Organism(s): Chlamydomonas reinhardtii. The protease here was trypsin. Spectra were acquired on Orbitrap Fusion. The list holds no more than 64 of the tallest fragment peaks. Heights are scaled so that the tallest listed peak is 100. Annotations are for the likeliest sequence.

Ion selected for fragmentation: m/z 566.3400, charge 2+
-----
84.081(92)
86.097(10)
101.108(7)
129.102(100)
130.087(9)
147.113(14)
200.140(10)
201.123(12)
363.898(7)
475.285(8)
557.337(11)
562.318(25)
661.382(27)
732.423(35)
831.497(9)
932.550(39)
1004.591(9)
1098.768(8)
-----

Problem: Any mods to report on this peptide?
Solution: No modification to report.

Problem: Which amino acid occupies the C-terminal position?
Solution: Residue: lysine (K).

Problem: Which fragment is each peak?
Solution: 147.113 (y1 +K) | 475.285 (y5) | 562.318 (y6 +S) | 661.382 (y7 +V) | 732.423 (y8 +A) | 831.497 (y9 +V) | 932.550 (y10 +T) | 200.140 (b2 +KA) | 129.102 (y1-H2O) | 130.087 (y1-NH3) | 101.108 (a1) | 557.337 (precursor-H2O++) | 201.123 (internal TV) | 84.081 (imm. K-NH3)

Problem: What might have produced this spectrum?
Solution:
- KATVAVSAGTVK [99%]

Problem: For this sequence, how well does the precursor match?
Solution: That is an error of -0.4 ppm, since the calculated m/z is 566.3402.